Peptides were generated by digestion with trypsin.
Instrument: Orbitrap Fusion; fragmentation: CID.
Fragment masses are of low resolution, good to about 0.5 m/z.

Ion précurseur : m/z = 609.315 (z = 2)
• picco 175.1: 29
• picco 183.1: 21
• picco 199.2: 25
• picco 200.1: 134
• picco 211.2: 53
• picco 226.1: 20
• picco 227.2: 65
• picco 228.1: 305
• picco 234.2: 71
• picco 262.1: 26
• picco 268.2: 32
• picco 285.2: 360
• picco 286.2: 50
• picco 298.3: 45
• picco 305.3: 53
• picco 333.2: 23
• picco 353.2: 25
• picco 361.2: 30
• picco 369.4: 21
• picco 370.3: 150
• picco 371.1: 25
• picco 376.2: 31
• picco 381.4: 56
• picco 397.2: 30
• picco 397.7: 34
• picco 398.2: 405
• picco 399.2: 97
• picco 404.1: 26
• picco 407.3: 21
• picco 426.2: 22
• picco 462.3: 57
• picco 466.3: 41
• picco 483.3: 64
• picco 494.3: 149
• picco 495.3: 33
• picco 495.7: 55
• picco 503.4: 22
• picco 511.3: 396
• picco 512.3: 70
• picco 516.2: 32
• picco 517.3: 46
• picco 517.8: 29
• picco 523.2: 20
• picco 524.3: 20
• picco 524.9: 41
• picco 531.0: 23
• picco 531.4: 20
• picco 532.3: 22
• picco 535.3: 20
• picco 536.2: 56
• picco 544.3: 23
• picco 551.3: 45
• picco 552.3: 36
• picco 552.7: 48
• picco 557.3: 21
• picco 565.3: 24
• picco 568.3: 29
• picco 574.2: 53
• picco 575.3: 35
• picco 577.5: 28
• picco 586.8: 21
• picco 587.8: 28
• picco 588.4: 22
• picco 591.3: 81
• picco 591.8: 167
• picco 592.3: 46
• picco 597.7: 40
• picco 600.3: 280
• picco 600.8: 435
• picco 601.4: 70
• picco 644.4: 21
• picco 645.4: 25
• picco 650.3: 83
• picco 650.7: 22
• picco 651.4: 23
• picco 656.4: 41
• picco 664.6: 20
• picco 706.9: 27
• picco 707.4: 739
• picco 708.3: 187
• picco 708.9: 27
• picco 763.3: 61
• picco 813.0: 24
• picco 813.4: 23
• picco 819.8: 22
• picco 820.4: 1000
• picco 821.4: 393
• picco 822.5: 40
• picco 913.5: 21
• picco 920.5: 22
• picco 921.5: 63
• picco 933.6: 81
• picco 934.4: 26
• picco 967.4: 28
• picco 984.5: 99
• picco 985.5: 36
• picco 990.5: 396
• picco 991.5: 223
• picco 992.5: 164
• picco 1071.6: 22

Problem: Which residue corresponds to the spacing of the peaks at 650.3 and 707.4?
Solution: Taking the difference yields 57.1, in agreement with glycine (G), residue mass 57.0.

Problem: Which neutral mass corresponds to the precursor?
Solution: Result 1216.615 Da; calc: (m/z − 1.00728) × 2.

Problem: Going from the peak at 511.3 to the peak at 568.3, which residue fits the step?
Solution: Gap 57.0: glycine (G), residue mass 57.0.

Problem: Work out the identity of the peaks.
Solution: 200.1 -> a2+; 211.2 -> b2-NH3+; 228.1 -> b2+; 234.2 -> y2+; 268.2 -> b3-NH3+; 285.2 -> b3+; 305.3 -> y3+; 370.3 -> a4+; 376.2 -> y4+; 398.2 -> b4+; 399.2 -> b4+ iso1; 483.3 -> a5+; 494.3 -> b5-NH3+; 495.3 -> b5-NH3+ iso1; 511.3 -> b5+; 512.3 -> b5+ iso1; 536.2 -> y5+; 551.3 -> b6-NH3+; 568.3 -> b6+; 600.3 -> prec-H2O++; 650.3 -> y6+; 707.4 -> y7+; 708.3 -> y7+ iso1; 820.4 -> y8+; 821.4 -> y8+ iso1; 913.5 -> b9+; 933.6 -> y9+; 984.5 -> b10+; 985.5 -> b10+ iso1; 990.5 -> y10+; 991.5 -> y10+ iso1; 1071.6 -> b11+

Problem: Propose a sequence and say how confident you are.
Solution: NLGILGNC(cam)AASK (99%)

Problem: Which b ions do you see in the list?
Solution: b2, b3, b4, b5, b6, b9, b10 and b11.

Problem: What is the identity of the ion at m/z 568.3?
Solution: That's b6+ at m/z 568.3, in other words the first 6 residues (NLGILG), charge 1+.

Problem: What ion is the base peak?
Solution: m/z 820.4 is labelled y8+, which refers to the last 8 residues (LGNCAASK), charge 1+.